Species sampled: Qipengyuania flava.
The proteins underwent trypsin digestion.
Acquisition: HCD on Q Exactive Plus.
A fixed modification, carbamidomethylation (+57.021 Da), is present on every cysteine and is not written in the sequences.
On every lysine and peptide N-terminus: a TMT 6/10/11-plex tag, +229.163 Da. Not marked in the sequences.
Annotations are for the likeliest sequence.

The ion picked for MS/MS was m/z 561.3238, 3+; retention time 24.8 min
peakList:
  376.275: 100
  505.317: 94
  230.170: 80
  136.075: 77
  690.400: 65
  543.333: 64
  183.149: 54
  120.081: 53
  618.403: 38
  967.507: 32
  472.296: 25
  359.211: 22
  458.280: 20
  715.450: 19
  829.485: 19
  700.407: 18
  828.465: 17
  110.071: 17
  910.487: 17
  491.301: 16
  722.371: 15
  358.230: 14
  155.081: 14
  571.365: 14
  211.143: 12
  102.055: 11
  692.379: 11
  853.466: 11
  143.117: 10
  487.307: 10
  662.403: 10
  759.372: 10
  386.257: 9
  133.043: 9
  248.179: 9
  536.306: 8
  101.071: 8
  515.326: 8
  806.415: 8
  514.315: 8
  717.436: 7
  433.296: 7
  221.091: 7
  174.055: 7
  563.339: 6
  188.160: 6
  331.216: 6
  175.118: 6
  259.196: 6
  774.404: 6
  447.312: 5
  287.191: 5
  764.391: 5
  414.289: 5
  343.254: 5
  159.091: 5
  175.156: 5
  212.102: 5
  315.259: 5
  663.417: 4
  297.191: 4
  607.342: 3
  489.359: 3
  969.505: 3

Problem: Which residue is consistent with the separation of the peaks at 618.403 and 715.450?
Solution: The spacing comes out at 97.047. That corresponds to proline (P), residue mass 97.053.

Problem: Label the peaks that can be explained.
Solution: y1 +K = 376.28; y2 +E = 505.32; y3 +I = 618.40; y4 +P = 715.45; y4^2+ = 358.23; b1 +E = 359.21; b2 +I = 472.30; b3 +A = 543.33; b4 +F = 690.40; b5 +Y = 853.47; b6 +G = 910.49; b7 +G = 967.51; y2-18 = 487.31; a1 = 331.22; a4 = 662.40; int. GP = 155.08; int. PI-28 = 183.15; int. PI = 211.14; int. GGP = 212.10; int. YG = 221.09; immonium E = 102.06; immonium F = 120.08; immonium Y = 136.08; whole tag = 230.17

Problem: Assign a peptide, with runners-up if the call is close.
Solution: EIAFYGGPIEK [99%]

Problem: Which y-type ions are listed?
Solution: y1, y2, y3 and y4.

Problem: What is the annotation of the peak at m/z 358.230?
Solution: The peak at m/z 358.230 is assigned to y4^2+, which represents the last 4 residues (PIEK), charge 2+.

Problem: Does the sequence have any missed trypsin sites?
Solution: No, none.